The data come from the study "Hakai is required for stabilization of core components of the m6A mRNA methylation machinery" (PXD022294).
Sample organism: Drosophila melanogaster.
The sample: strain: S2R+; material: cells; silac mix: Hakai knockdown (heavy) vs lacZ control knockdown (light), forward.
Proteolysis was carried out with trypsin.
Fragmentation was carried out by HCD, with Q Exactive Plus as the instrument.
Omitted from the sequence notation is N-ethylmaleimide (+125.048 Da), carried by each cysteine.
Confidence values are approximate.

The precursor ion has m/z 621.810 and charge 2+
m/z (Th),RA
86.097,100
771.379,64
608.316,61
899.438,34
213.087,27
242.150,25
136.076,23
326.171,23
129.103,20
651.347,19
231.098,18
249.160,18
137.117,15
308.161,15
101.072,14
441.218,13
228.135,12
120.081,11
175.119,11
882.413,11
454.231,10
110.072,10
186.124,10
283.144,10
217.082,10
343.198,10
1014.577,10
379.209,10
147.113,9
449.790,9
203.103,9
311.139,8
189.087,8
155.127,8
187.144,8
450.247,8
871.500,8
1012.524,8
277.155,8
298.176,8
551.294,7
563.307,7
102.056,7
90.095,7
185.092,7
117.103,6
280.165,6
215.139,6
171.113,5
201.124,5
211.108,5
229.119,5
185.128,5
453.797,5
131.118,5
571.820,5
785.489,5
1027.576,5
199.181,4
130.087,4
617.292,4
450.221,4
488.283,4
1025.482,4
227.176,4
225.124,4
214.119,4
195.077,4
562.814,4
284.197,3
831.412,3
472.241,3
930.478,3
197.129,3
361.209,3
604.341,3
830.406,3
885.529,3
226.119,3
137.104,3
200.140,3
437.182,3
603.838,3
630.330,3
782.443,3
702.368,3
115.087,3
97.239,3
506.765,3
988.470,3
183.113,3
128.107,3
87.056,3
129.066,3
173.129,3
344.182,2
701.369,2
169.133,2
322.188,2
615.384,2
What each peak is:
| m/z | ion |
|---|---|
| 86.097 | immonium L/I |
| 771.379 | y_7 |
| 608.316 | y_6 |
| 899.438 | y_8 |
| 213.087 | b_2-H2O |
| 242.150 | internal-IQ |
| 136.076 | immonium Y |
| 326.171 | b_3-H2O |
| 231.098 | b_2 |
| 101.072 | immonium Q |
| 441.218 | y_8-H2O++ |
| 120.081 | immonium F |
| 175.119 | y_1 |
| 882.413 | y_8-NH3 |
| 454.231 | b_4-H2O |
| 343.198 | internal-TIQ |
| 379.209 | y_3 |
| 203.103 | a_2 |
| 187.144 | internal-TI-CO |
| 450.247 | y_4 |
| 1012.524 | y_9 |
| 551.294 | y_5 |
| 102.056 | a_1 |
| 215.139 | internal-TI |
| 617.292 | b_5-H2O |
| 450.221 | y_8++ |
| 472.241 | b_4 |
| 197.129 | internal-TI-H2O |
| 506.765 | y_9++ |
| 129.066 | internal-AG |
| 344.182 | b_3 |
| 322.188 | y_2 |
Leading candidate: ETIQYGTAGFR (almost certain)
Theoretical neutral mass: 1241.6041 Da; Source protein: Phosphoacetylglucosamine mutase (nst, Q9VTZ4); Organism: Drosophila melanogaster; Precursor neutral mass: 1241.605 Da; Residues whose order the peaks leave open: E1-T2